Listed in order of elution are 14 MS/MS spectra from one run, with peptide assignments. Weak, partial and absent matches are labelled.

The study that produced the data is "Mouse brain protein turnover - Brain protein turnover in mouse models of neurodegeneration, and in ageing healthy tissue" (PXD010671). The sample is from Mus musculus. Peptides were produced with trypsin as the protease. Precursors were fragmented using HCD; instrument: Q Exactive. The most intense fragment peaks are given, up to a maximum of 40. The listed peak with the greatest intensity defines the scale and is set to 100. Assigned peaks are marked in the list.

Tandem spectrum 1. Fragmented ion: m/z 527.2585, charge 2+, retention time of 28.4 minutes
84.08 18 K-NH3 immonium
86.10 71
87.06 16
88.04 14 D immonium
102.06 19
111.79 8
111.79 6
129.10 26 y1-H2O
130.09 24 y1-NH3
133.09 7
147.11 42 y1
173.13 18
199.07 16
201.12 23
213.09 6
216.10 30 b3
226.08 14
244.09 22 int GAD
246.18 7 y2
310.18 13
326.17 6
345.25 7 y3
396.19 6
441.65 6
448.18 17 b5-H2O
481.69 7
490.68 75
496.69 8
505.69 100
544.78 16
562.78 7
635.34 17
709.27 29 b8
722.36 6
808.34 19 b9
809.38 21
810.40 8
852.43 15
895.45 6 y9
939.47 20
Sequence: ASGVEGADVVK, carrying a sodium ion in place of a proton (+21.982 Da) at an undetermined site
ID confidence: highly likely, 90%
Not ruled out: n/a
Protein: Hexokinase-1 (Hk1, P17710) | Position in protein: 233-243

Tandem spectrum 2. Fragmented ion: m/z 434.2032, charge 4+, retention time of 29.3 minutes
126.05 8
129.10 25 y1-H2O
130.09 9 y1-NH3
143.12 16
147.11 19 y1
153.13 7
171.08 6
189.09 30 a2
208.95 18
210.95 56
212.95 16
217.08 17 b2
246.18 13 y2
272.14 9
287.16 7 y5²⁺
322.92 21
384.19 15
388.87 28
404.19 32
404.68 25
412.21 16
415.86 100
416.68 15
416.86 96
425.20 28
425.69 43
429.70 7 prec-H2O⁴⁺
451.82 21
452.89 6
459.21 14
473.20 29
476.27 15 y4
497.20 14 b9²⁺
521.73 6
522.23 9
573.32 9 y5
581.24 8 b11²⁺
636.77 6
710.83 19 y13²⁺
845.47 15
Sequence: SEPPESEAKPAPTEVK and a calcium ion in place of two protons (+37.947 Da), position not fixed by the fragments
ID confidence: about even, 40%
Not ruled out: n/a

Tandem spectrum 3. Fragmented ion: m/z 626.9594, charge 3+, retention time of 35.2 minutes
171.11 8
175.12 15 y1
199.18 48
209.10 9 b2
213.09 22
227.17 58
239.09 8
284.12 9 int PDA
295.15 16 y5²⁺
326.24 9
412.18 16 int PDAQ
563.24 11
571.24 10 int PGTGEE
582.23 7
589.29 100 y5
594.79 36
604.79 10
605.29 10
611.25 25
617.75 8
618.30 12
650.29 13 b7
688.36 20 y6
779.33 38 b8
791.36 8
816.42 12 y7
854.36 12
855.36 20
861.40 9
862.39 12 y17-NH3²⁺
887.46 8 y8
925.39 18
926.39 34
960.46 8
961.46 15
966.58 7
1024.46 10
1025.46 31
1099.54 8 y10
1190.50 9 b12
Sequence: HAPGTGEEPDAQVPTSER with an M+1 precursor
ID confidence: highly likely, 90%
Not ruled out: n/a
Chemical formula: C77H120N24O31 | Protein: Immunoglobulin superfamily containing leucine-rich repeat protein 2 (Islr2, Q5RKR3) | Position in protein: 381-398

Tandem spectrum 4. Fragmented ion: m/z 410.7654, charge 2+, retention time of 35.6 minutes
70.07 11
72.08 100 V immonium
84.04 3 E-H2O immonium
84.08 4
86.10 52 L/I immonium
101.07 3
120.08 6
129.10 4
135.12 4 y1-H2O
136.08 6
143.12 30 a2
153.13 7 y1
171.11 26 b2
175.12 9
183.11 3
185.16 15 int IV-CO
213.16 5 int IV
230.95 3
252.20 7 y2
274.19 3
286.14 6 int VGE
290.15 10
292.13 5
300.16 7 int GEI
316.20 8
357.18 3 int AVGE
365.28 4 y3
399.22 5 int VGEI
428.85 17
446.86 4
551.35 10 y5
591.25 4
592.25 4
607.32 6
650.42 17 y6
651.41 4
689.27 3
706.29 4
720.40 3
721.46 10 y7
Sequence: VAVGEIVK(+6.02)
ID confidence: almost certain, 99%
Not ruled out: n/a
Chemical formula: C31[13C]6H67N9O11 | Mass error: +0.1 ppm | Protein: Phospholipid-transporting ATPase IA (Atp8a1, P70704) | Position in protein: 151-158

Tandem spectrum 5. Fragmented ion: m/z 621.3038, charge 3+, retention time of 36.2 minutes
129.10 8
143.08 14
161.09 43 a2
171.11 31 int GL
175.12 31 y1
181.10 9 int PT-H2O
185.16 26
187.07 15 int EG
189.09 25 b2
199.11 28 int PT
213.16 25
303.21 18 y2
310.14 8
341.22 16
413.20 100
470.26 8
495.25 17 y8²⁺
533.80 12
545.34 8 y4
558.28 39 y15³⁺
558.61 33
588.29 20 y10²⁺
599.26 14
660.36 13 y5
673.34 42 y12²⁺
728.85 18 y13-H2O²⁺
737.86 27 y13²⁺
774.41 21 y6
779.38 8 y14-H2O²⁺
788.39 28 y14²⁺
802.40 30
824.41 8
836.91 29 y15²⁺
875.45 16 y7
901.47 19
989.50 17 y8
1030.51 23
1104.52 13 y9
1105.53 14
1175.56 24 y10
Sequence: TSPTEGLADNTNDLEKR with an M+1 precursor
ID confidence: almost certain, 99%
Not ruled out: n/a
Chemical formula: C75H125N23O32 | Protein: Calcium-transporting ATPase (Atp2b3, Q0VF55) | Position in protein: 65-81

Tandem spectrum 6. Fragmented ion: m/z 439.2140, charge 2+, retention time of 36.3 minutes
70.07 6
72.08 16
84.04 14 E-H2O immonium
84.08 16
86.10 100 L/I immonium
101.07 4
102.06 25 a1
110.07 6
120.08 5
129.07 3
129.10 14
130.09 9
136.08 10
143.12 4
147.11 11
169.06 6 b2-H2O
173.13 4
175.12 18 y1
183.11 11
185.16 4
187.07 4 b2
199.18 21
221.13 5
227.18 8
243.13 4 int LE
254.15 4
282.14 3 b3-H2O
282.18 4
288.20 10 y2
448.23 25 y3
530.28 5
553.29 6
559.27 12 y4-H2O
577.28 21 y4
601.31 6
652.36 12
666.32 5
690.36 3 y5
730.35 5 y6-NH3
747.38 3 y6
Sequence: EGLEC(+57.02)LR with an M+1 precursor
ID confidence: almost certain, 99%
Not ruled out: n/a
Chemical formula: C35H61N11O13S

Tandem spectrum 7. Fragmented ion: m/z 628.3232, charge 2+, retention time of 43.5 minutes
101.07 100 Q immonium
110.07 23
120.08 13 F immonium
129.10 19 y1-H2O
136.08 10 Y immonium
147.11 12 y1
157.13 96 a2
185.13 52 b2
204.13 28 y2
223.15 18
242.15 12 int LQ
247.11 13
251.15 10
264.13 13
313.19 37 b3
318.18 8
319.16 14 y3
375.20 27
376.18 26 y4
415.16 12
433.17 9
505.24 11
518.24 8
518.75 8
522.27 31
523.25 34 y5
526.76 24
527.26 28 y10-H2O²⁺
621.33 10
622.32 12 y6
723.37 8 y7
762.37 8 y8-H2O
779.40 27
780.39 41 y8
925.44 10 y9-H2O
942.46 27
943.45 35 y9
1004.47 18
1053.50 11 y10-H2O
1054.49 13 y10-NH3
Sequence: ALQYGTVFGN(+0.98)GK
ID confidence: highly likely, 85%
Not ruled out: n/a
Chemical formula: C57H86N14O18 | Mass error: +5.9 ppm | Protein: Phospholipid-transporting ATPase IA (Atp8a1, P70704) | Position in protein: 962-973

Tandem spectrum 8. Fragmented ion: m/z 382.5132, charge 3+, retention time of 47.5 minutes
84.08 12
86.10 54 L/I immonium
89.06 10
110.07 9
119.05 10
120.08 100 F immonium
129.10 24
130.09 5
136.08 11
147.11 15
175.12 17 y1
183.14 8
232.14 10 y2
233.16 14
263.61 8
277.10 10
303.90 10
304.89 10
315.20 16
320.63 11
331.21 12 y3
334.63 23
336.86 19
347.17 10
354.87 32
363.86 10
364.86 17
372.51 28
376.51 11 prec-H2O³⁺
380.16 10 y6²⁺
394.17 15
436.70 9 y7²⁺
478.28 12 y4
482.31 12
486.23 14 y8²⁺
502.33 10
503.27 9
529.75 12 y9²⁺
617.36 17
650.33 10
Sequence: SSVLENFVGR and a calcium ion in place of two protons (+37.947 Da), position not fixed by the fragments
ID confidence: highly likely, 90%
Not ruled out: n/a

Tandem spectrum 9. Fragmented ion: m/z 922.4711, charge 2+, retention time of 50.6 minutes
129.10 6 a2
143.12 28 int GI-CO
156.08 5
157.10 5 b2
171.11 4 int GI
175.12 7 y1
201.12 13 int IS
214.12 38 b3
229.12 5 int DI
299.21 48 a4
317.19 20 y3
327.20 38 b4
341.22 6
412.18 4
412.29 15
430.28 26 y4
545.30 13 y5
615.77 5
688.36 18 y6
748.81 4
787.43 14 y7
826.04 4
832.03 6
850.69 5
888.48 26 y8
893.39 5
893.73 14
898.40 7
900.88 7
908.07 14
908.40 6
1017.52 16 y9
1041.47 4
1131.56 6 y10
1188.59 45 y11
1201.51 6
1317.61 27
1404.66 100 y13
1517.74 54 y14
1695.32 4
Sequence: GVGIISEGNETVE(+14.02)DIAAR
ID confidence: highly likely, 90%
Not ruled out: n/a
Chemical formula: C77H130N22O30 | Mass error: -2.5 ppm

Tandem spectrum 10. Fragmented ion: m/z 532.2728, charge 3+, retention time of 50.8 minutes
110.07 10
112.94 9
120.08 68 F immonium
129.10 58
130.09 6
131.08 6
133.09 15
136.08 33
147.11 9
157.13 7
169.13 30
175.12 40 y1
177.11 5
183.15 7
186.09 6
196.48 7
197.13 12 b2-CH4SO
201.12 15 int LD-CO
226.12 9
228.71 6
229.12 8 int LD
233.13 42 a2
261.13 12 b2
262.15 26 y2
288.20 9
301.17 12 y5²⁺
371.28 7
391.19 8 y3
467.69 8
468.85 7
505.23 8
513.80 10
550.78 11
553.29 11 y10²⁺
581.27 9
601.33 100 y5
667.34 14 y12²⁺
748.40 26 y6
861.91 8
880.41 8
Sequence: M(+15.99)LDIGGDKFPLESR with an M+1 precursor
ID confidence: almost certain, 99%
Not ruled out: n/a
Chemical formula: C69H112N18O23S | Protein: Electroneutral sodium bicarbonate exchanger 1 (Slc4a8, Q8JZR6) | Position in protein: 1028-1041

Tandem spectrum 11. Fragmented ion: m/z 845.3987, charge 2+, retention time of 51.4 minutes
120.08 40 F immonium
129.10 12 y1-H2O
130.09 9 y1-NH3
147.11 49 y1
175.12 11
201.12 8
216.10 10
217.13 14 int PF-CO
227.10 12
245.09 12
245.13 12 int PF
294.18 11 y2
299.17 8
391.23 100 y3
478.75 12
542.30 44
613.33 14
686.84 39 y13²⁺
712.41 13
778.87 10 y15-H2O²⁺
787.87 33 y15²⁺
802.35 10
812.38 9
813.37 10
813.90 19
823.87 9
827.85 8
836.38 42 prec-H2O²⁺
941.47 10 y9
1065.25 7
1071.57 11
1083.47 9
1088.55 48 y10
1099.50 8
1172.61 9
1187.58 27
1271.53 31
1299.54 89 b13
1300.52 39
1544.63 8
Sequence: DSDGQVFGALASEPFK + a sodium ion in place of a proton (+21.982 Da) (site open)
ID confidence: about even, 40%
Not ruled out: n/a

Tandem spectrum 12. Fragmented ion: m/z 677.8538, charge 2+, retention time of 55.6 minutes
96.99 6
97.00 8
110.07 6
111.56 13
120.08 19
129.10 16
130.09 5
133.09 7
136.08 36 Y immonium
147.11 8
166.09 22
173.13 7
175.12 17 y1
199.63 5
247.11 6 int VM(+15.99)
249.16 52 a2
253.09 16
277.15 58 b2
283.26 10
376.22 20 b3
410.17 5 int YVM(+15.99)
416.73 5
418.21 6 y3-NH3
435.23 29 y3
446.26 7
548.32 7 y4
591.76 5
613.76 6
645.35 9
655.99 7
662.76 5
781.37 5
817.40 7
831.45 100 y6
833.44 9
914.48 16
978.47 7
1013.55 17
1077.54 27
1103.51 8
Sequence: IYVM(+15.99)PWIPYR with an M+1 precursor
ID confidence: almost certain, 99%
Not ruled out: n/a
Chemical formula: C67H96N14O14S | Protein: Adhesion G protein-coupled receptor L1 (Adgrl1, Q80TR1) | Position in protein: 169-178

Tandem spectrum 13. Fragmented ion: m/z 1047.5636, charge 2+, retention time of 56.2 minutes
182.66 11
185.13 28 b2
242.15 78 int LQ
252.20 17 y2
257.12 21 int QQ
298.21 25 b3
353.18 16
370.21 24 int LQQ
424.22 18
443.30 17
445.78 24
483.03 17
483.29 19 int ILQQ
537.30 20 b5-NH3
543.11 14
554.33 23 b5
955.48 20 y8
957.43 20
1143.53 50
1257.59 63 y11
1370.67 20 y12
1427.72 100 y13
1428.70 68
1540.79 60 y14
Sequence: AILQQLGLNSTC(+57.02)DDSILVK(+6.02)
ID confidence: highly likely, 90%
Not ruled out: n/a
Chemical formula: C83[13C]6H154N24O31S | Mass error: -0.4 ppm | Protein: Hexokinase-1 (Hk1, P17710) | Position in protein: 858-876

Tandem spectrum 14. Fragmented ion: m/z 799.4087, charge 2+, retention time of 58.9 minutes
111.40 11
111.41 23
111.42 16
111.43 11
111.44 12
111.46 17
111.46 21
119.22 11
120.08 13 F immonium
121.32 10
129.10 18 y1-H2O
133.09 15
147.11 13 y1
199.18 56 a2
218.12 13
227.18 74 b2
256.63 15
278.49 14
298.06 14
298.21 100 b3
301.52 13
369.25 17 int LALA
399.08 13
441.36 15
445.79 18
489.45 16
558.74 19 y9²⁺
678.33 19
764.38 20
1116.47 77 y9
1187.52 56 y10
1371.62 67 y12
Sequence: ILALAPTFEMNPMK + a sodium ion in place of a proton (+21.982 Da) (site open)
ID confidence: about even, 40%
Not ruled out: n/a